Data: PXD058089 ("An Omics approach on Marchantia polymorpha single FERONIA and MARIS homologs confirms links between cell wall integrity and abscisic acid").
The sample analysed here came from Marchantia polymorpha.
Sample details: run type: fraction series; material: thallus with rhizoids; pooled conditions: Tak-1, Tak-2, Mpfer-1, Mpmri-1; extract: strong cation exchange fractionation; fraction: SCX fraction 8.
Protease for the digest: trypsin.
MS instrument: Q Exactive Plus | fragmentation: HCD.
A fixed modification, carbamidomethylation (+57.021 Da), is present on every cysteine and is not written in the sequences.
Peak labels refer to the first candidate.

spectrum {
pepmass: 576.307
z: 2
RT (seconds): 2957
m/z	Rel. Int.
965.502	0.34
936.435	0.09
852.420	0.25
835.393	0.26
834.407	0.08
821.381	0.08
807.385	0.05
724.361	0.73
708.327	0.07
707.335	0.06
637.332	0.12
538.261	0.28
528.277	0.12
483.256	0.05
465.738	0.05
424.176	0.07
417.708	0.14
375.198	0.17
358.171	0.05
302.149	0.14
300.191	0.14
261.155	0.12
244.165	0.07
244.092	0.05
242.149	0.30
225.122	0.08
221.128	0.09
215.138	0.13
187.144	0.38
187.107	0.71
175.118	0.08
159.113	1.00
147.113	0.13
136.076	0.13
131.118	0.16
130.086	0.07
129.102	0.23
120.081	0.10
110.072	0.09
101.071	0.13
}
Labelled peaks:
  147.113 y1+ +K
  261.155 y2+ +N
  375.198 y3+ +N
  538.261 y4+ +Y
  637.332 y5+ +V
  724.361 y6+ +S
  852.420 y7+ +Q
  965.502 y8+ +L
  483.256 y8++
  187.107 b2+ +SV
  300.191 b3+ +L
  129.102 y1-H2O+
  130.086 y1-NH3+
  358.171 y3-NH3+
  707.335 y6-NH3+
  834.407 y7-H2O+
  835.393 y7-NH3+
  417.708 y7-H2O++
  159.113 a2+
  242.149 int(LQ)
  101.071 Q immonium
  136.076 Y immonium
Putative peptide: SVLQSVYNNK
How sure: very high
Mods: none
Intensity explained: 74%
Observed mass: 1150.599 Da